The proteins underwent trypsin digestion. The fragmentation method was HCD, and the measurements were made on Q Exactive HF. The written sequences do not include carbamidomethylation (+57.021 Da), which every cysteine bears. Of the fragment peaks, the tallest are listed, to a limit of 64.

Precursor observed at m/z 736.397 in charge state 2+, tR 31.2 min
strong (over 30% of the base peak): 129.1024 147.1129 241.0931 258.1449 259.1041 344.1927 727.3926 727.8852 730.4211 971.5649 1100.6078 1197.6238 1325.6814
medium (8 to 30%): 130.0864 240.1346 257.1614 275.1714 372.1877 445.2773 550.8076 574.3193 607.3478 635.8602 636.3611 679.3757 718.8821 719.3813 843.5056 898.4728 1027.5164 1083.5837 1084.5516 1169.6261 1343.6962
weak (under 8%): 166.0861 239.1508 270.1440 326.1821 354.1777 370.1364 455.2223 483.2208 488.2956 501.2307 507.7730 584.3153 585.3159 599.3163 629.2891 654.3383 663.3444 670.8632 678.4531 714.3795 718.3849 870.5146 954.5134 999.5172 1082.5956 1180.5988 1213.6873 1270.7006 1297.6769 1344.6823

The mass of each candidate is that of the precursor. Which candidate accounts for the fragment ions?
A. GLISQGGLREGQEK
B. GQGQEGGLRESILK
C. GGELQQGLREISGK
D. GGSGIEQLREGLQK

Best fit: D
Counting the matched b and y ions gives 3 for A, 3 for B, 4 for C and 24 for D.

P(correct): 0.99
Explained peaks: y1-H2O at 129.1024 | y1-NH3 at 130.0864 | y1 at 147.1129 | b4-H2O at 241.0931 | y2-H2O at 257.1614 | y2-NH3 at 258.1449 | b4 at 259.1041 | y2 at 275.1714 | a5 at 344.1927 | b5-H2O at 354.1777 | b5 at 372.1877 | y4 at 445.2773 | b6-H2O at 483.2208 | b6 at 501.2307 | y9 2+ at 550.8076 | y5 at 574.3193 | b12 2+ at 599.3163 | y10 2+ at 607.3478 | b7 at 629.2891 | y11 2+ at 635.8602 | y11 2+ M+1 at 636.3611 | b13-H2O 2+ at 654.3383 | b13 2+ at 663.3444 | y12-NH3 2+ at 670.8632 | y12 2+ at 679.3757 | p-H2O 2+ at 727.3926 | p-NH3 2+ at 727.8852 | y6 at 730.4211 | y7 at 843.5056 | b9 at 898.4728 | y8 at 971.5649 | a10 at 999.5172 | b10 at 1027.5164 | y9-H2O at 1082.5956 | y9-NH3 at 1083.5837 | y9 at 1100.6078 | a12 at 1169.6261 | b12-NH3 at 1180.5988 | b12 at 1197.6238 | y10 at 1213.6873 | y11 at 1270.7006 | b13 at 1325.6814